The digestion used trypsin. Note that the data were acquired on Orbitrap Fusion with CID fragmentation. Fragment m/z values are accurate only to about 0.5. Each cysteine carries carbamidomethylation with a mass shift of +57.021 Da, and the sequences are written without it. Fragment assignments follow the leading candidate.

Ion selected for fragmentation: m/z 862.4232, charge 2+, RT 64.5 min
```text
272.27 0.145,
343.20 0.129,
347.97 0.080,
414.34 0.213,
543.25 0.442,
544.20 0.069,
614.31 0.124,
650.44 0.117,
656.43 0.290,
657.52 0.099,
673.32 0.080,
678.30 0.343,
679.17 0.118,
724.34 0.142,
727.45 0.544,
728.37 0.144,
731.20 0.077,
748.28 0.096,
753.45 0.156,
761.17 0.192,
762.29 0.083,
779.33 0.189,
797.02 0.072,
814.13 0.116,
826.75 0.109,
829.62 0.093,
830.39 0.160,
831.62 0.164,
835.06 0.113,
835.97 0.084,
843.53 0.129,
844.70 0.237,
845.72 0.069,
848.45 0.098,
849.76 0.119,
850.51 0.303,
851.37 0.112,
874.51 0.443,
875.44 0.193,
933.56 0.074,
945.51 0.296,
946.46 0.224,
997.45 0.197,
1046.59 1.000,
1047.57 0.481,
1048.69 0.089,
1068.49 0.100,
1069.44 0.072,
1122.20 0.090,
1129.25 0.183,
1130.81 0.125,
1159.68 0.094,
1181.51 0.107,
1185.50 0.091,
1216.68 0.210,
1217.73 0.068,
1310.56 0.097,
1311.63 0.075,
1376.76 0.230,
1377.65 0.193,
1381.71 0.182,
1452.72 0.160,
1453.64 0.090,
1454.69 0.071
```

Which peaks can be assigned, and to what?
y2 (272.27), y3 (343.20), y4 (414.34), y5 (543.25), y6 (656.43), y7 (727.45), y8 (874.51), y9 (945.51), y10 (1046.59), y11 (1159.68), y12 (1216.68), y13 (1376.76), y14++ (753.45), b6 (678.30), b7 (779.33), b8 (850.51), b9 (997.45), b10 (1068.49), b11 (1181.51), b12 (1310.56), b13 (1381.71), b14 (1452.72), y5 13C (544.20), y6 13C (657.52), b6 13C (679.17), y7 13C (728.37), b8 13C (851.37), y8 13C (875.44), y9 13C (946.46), y10 13C (1047.57), b10 13C (1069.44), y12 13C (1217.73), b12 13C (1311.63), y13 13C (1377.65), b14 13C (1453.64)

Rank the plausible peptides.
M[Oxidation]AECGITAFALEAAPR (0.99)

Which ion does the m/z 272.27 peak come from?
That's y2 at m/z 272.27, in other words the last 2 residues (PR), charge 1+.

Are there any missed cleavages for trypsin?
No missed sites.

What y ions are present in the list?
y2, y3, y4, y5, y6, y7, y8, y9, y10, y11, y12, y13 and y14.